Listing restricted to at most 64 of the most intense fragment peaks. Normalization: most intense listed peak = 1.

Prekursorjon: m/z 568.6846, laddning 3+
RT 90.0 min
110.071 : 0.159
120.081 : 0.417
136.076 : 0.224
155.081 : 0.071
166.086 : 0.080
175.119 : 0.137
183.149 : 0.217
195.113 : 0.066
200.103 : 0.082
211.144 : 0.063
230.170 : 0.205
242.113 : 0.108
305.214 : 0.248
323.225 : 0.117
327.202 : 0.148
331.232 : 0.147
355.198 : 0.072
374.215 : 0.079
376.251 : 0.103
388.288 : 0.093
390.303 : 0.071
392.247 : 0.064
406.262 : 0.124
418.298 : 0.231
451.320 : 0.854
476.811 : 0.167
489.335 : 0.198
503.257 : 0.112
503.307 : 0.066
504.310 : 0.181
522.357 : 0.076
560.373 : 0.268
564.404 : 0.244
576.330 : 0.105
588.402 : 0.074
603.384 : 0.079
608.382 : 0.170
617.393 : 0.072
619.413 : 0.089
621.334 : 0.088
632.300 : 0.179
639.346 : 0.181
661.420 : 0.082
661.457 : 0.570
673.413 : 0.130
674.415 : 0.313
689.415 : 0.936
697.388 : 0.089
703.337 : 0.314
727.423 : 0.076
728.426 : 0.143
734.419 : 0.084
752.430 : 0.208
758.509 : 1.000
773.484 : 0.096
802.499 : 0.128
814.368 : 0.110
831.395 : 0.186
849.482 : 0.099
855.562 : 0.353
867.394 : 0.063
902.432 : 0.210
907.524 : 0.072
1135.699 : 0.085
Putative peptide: SGPIVGGALPPPPIK[TMTpro]
Certainty: very strong, 99%
Modifications: a TMTpro tag on K15 | Monoisotopic mass: 1703.0306 Da | Share of listed intensity explained: 38% | Bonds covered: 9 of 14 | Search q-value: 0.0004 | From protein: YTH domain-containing family protein 1 (Ythdf1, P59326) | Residues: 252-266 | Measured neutral mass: 1703.032 Da | Residues the ladder does not order: S1-P3, V5-A8
Fragment assignments: b3 at 242.113, intact tag at 305.214, a4 at 327.202, y3²⁺ at 331.232, b4 at 355.198, y1 at 451.320, y6²⁺ at 476.811, y2 at 564.404, b8-H2O at 621.334, b8 at 639.346, y3 at 661.457, b9-H2O at 734.419, b9 at 752.430, y4 at 758.509, b10 at 849.482, y5 at 855.562

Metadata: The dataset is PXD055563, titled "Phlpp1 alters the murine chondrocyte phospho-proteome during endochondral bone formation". Organism: Mus musculus. Sample details: material: chondrocytes; extract: total protein (unenriched); fraction: 06. Digested with trypsin. The instrument was Orbitrap Fusion Lumos.